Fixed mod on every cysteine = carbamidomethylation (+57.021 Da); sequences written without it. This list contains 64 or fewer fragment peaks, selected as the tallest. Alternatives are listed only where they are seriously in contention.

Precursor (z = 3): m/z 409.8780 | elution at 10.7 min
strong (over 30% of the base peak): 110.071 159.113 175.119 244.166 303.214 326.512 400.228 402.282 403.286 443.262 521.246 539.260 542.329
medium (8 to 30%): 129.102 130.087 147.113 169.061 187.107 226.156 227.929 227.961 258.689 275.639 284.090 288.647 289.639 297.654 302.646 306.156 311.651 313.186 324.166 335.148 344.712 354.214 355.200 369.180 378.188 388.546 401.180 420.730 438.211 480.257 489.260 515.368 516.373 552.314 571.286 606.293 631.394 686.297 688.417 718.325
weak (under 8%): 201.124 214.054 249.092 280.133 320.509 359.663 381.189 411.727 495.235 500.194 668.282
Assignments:
* 147.113 = y_1+ +K
* 244.166 = y_2+ +P
* 443.262 = y_4+ +AQ
* 542.329 = y_5+ +V
* 187.107 = b_2+ +SV
* 324.166 = b_3+ +H
* 381.189 = b_4+ +G
* 438.211 = b_5+ +G
* 539.260 = b_6+ +T
* 686.297 = b_7+ +M(ox)
* 129.102 = y_1-H2O+
* 130.087 = y_1-NH3+
* 226.156 = y_2-H2O+
* 354.214 = y_3-H2O+
* 355.200 = y_3-NH3+
* 306.156 = b_3-H2O+
* 521.246 = b_6-H2O+
* 668.282 = b_7-H2O+
* 159.113 = a_2+
* 388.546 = p-CH4SO+++
* 110.071 = Imm-H
What it could be:
1. SVHGGTM(ox)VAQPK (confident, 99%)
Formula: C51H86N16O17S; Theoretical neutral mass: 1226.6078 Da; Mass error: +3.6 ppm; Share of listed intensity explained: 41%; Protein match: Septin (Sept7, A0AAX6NZM4); Species: Heterocephalus glaber; Stretches of unproven order: S1-V2, A9-Q10

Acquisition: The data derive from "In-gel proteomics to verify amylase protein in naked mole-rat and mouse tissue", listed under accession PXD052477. The study covers Mus musculus and Heterocephalus glaber. Sample details: extract: in-gel tryptic digest. The sample was digested using trypsin. Instrument = Orbitrap Exploris 480; fragmentation = HCD.